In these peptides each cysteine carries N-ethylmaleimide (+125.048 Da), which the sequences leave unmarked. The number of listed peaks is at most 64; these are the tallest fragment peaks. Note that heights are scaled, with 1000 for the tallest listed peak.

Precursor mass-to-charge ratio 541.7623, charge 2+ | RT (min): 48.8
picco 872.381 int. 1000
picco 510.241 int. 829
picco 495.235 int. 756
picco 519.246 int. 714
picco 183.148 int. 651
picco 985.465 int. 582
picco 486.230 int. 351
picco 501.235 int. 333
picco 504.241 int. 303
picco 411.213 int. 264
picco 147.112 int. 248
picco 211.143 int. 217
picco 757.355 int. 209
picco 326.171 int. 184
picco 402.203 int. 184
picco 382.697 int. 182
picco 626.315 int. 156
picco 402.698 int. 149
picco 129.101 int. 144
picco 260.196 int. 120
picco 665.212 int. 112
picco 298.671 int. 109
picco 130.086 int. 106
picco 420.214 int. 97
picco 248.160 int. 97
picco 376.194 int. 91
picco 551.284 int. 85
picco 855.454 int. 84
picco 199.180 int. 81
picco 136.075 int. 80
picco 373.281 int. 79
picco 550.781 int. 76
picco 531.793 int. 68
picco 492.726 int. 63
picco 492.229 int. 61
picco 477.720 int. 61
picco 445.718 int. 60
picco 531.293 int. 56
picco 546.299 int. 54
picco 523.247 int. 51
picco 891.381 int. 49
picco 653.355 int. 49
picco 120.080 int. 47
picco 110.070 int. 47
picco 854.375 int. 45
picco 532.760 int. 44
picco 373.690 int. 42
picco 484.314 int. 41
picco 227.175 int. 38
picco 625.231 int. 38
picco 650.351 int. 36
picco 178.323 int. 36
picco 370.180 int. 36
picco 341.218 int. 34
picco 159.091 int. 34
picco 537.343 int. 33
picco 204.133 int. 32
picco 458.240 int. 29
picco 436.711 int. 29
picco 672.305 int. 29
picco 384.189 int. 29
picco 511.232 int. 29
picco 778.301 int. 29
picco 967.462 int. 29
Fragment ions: 147.112 -> y1, 248.160 -> y2, 626.315 -> y5, 757.355 -> y6, 872.381 -> y7, 985.465 -> y8, 211.143 -> b2, 326.171 -> b3, 672.305 -> b6, 129.101 -> y1-18, 130.086 -> y1-17, 370.180 -> y6-18^2, 854.375 -> y7-18, 967.462 -> y8-18, 183.148 -> a2, 532.760 -> precursor-18^2, 136.075 -> Y immonium
Assignment: PLDMSQYTK [firm, 99%]
Modified residues: none | Elemental formula: C47H75N11O16S | Precursor mass error: -1.2 ppm | Share of listed intensity explained: 38% | Cleavages seen: 7 of 8 | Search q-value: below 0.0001 | Termini: one end was not made by the enzyme | Stretches of unproven order: S5-Q6

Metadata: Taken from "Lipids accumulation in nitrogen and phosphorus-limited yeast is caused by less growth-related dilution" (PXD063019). The study covers Yarrowia lipolytica and Rhodotorula toruloides. Conditions of this sample: strain: IFO0880; material: cells; method: label-free data-dependent acquisition, Orbitrap Fusion Lumos. The protease used was trypsin. The spectra were recorded with HCD fragmentation.